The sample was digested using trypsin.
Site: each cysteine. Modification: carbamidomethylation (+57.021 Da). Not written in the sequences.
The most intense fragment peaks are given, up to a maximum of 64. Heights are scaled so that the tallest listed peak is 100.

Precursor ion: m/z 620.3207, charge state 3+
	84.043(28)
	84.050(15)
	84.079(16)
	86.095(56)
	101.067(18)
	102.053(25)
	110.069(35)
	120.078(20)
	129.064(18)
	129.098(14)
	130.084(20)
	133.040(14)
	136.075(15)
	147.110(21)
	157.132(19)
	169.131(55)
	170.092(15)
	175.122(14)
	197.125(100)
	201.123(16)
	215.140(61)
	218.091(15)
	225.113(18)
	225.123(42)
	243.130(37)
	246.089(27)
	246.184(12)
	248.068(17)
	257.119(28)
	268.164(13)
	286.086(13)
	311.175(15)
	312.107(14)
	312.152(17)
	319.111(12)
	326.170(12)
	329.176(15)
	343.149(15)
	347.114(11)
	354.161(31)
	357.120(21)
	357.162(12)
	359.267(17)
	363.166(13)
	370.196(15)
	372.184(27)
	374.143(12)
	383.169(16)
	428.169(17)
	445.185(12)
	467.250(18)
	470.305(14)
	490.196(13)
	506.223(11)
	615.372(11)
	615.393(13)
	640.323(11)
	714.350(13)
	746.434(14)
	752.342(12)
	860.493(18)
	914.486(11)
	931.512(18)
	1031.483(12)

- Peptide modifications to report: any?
  No reportable modification.

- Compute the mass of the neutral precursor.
  First m/z − 1.00728, then × 3: 1857.940 Da.

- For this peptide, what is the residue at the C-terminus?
  Lysine (K).

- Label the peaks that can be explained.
  147.11 y1 +K, 246.18 y2 +V, 359.27 y3 +L, 615.37 y6 +GAQ, 746.43 y7 +M, 931.51 y9 +AN, 243.13 b2 +EI, 372.18 b3 +E, 130.08 y1-NH3, 470.31 y4-NH3, 914.49 y9-NH3, 225.12 b2-H2O, 354.16 b3-H2O, 467.25 b4-H2O, 102.05 a1, 215.14 a2, 357.16 int CPV, 86.10 immonium L/I

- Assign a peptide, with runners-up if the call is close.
  EIELSCPVANMGAQLVK
Match probability: 99%

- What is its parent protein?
  Chaperonin GroEL (groEL, P42383, Helicobacter pylori), residues 58 to 74.